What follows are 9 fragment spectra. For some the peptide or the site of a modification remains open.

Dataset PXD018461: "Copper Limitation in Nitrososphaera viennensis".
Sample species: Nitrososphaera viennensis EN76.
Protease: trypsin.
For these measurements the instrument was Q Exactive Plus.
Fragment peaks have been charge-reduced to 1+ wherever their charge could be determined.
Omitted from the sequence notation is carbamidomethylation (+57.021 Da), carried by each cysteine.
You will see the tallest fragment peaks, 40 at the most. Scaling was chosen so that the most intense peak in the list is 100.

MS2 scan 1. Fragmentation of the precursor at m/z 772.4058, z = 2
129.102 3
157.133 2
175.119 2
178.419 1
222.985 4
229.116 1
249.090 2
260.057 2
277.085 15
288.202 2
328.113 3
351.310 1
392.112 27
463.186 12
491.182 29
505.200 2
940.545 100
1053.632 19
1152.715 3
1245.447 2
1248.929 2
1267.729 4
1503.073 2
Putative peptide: M(ox)EDVIPALIEELR
Confidence in the match: near certain, 99%
Monoisotopic mass: 1542.7963 Da | Order not fixed by the main ion series: M1-E2, P6-E11
Interpreted peaks: y8 940.545 | b4 491.182 | b3 392.112 | y9 1053.632 | b2 277.085 | a4 463.186 | y11 1267.729 | b3-CH4SO 328.113 | y2 288.202 | y1 175.119 | a2 249.090

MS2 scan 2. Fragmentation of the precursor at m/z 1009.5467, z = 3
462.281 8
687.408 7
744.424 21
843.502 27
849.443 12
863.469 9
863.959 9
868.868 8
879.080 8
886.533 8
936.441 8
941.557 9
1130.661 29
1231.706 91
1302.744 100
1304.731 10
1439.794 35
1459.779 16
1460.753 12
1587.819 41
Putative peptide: RGLLPAFSVATQSMQHATSSIVINLTGAR
Confidence in the match: very likely, 90%
Monoisotopic mass: 3025.6131 Da | Order not fixed by the main ion series: R1-V9, A10-M14, S19-I21, I23-R29
Interpreted peaks: y13 1302.744 | y12 1231.706 | b15 1587.819 | y14 1439.794 | y11 1130.661 | y8 843.502 | y7 744.424 | b14 1459.779 | b9 941.557 | b9-H2O++ 462.281

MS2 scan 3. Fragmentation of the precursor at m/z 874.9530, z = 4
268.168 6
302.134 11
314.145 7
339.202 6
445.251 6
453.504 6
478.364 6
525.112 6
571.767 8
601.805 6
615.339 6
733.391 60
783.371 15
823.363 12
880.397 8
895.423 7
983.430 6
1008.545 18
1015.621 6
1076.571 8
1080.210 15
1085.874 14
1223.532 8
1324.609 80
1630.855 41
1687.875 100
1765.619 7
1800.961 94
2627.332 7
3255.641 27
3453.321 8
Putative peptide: AGIPTSLAMHDM(ox)GLATIIGPVDKDASGKPLSASMK
Confidence in the match: long shot, 30%
Runners-up: AGIPTSLAM(ox)HDMGLATIIGPVDKDASGKPLSASMK, long shot, 30%; anything else, toss-up, 40%
The fragments leave the site open.
Interpreted peaks under the best match: y17 1687.875 | y18 1800.961 | y7 733.391 | y16 1630.855 | y32 3255.641 | b16-H2O++ 783.371 | y32+++ 1085.874 | y11 1076.571 | b12-H2O 1223.532 | b4 339.202 | int(GIP) 268.168

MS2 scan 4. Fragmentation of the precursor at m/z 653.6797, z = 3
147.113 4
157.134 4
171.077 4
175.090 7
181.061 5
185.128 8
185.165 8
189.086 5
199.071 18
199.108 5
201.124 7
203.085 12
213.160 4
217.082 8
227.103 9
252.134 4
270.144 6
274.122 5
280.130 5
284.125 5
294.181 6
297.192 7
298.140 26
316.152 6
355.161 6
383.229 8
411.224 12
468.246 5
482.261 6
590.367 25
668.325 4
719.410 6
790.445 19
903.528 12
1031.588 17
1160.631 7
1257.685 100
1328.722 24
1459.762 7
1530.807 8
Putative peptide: ESVIAMAPEGALAEPAKFK
Confidence in the match: near certain, 99%
Monoisotopic mass: 1958.0183 Da | Order not fixed by the main ion series: E1-S2, G10-A11, P15-K17
Interpreted peaks: y12 1257.685 | b3-H2O 298.140 | y5 590.367 | y13 1328.722 | y7 790.445 | b2-H2O 199.071 | y10 1031.588 | y8 903.528 | int(AM) 203.085 | b4-H2O 411.224 | int(PE) 227.103 | int(IA) 185.128 | y15 1530.807 | b2 217.082 | int(VI-CO) 185.165 | int(AM-CO) 175.090 | y14 1459.762 | y11 1160.631 | int(PAK) 297.192 | b3 316.152 | b5-H2O 482.261 | y6 719.410 | y2 294.181 | int(APEG) 355.161 | a2 189.086 | int(AMA) 274.122 | int(PE-CO) 199.108 | int(PEG) 284.125 | int(PEGAL) 468.246 | int(IA-CO) 157.134 | y1 147.113 | int(VI) 213.160

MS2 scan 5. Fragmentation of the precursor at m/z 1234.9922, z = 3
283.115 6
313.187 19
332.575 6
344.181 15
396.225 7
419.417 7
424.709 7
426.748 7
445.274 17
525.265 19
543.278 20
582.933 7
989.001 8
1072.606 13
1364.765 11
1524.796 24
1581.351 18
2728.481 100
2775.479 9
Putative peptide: AQLTELGFDPAIFDKSRSEVEAILASQDIINLAK
Confidence in the match: toss-up, 60%
Runners-up: anything else, toss-up, 40%
Interpreted peaks: y25 2728.481 | b5 543.278 | b5-H2O 525.265 | b3 313.187 | y4 445.274 | int(LTE) 344.181 | y10 1072.606 | y25++ 1364.765 | b18++ 989.001 | b4-H2O 396.225

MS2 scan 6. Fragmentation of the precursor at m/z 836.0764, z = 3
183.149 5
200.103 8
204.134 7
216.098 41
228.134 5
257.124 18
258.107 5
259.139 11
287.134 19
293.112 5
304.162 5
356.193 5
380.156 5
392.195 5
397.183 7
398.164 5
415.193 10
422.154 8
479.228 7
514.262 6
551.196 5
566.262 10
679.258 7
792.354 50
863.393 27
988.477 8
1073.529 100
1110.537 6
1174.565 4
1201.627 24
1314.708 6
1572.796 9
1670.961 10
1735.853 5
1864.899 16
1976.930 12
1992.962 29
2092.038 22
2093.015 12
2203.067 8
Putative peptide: SAGAQVQEYEEIKPIAPESSGMGK
Confidence in the match: near certain, 99%
Monoisotopic mass: 2505.2057 Da | Order not fixed by the main ion series: S1-A2, P14-I15, P17-E18, G21-M22, G23-K24
Interpreted peaks: y11 1073.529 | y8 792.354 | b3 216.098 | y18 1992.962 | y9 863.393 | y12 1201.627 | y19 2092.038 | b4 287.134 | int(GAQ) 257.124 | y17 1864.899 | a4 259.139 | b5 415.193 | y6 566.262 | y15 1572.796 | y20-NH3 2203.067 | y18-NH3++ 988.477 | int(EYE) 422.154 | int(AQ) 200.103 | y2 204.134 | b5-H2O 397.183 | y5 479.228 | b6 514.262 | y20++ 1110.537 | y13 1314.708 | int(EYEE) 551.196 | int(QVQ) 356.193 | int(QV) 228.134 | y4 392.195 | b5-NH3 398.164 | int(EY) 293.112 | y16 1735.853 | int(QE) 258.107 | y22++ 1174.565

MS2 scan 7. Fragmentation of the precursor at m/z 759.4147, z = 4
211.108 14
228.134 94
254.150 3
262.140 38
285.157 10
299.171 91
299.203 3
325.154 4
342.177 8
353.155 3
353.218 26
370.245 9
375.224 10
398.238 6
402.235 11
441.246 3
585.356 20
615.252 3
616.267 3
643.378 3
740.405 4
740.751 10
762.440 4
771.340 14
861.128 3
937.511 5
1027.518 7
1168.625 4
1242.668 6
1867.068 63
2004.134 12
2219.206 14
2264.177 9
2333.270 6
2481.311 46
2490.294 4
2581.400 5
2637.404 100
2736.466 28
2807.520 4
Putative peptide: INAVGVFDGGTHPFVGPVTTRVEVPLIDK
Confidence in the match: very likely, 90%
Monoisotopic mass: 3033.6288 Da | Order not fixed by the main ion series: I1-N2, G5-V6, F7-D8, G9-T11, P13-V15, G16-V24, P25-L26, D28-K29
Interpreted peaks: y25 2637.404 | b2 228.134 | b3 299.171 | y17 1867.068 | y23 2481.311 | y2 262.140 | y26 2736.466 | int(VGPV) 353.218 | y5 585.356 | y21 2219.206 | b2-NH3 211.108 | y18 2004.134 | y3 375.224 | int(NAV) 285.157 | a4 370.245 | int(NAVG) 342.177 | b4 398.238 | y27 2807.520 | y14++ 762.440 | y21+++ 740.405 | int(VGP) 254.150 | int(GGTH) 353.155

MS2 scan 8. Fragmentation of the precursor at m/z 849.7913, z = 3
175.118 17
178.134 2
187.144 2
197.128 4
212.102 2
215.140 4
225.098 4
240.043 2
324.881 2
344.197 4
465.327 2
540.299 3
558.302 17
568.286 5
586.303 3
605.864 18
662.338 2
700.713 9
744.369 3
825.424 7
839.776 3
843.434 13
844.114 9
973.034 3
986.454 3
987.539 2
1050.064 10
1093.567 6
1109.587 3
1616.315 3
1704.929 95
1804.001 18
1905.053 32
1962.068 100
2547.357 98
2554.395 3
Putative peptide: LTFSHGTVPNPADAILHIFQGRR
Confidence in the match: very likely, 90%
Monoisotopic mass: 2546.3506 Da | Order not fixed by the main ion series: L1-T2, P9-D13, A14-R22
Interpreted peaks: y18 1962.068 | precursor 2547.357 | y15 1704.929 | y17 1905.053 | y10++ 605.864 | y16 1804.001 | y1 175.118 | a5 558.302 | b8 843.434 | y19++ 1050.064 | precursor-NH3+++ 844.114 | b8-H2O 825.424 | y20++ 1093.567 | b5-H2O 568.286 | b3-H2O 344.197 | b2 215.140 | int(SH) 225.098 | b2-H2O 197.128 | b5 586.303 | b7 744.369 | y18-NH3++ 973.034 | a2 187.144 | int(PN) 212.102

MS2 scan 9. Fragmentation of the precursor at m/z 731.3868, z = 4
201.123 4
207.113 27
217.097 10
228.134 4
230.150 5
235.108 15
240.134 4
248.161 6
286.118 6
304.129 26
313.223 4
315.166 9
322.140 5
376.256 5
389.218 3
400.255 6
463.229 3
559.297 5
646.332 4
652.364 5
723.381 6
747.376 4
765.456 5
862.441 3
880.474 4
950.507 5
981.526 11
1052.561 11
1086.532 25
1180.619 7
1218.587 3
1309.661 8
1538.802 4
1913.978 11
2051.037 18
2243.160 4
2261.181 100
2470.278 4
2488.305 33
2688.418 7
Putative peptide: FSSLGGIPLHDFITKEQATDIFEKTK
Confidence in the match: near certain, 99%
Monoisotopic mass: 2921.5175 Da | Order not fixed by the main ion series: F1-S2, G5-I7, P8-L9, D11-I13, T14-K15, F22-E23, T25-K26
Interpreted peaks: y19 2261.181 | y22 2488.305 | a2 207.113 | b3-H2O 304.129 | y17 2051.037 | b2 235.108 | y9 1052.561 | y8 981.526 | y16 1913.978 | b2-H2O 217.097 | int(SLGG) 315.166 | y11 1309.661 | y10 1180.619 | y24 2688.418 | y2 248.161 | int(PLHDFI) 723.381 | y5 652.364 | b3 322.140 | y6 765.456 | y2-H2O 230.150 | y3 376.256 | y19-H2O 2243.160 | y11-H2O++ 646.332 | y7 880.474 | y13 1538.802 | int(SL) 201.123 | int(LGG) 228.134 | y22-H2O 2470.278 | int(PLHD) 463.229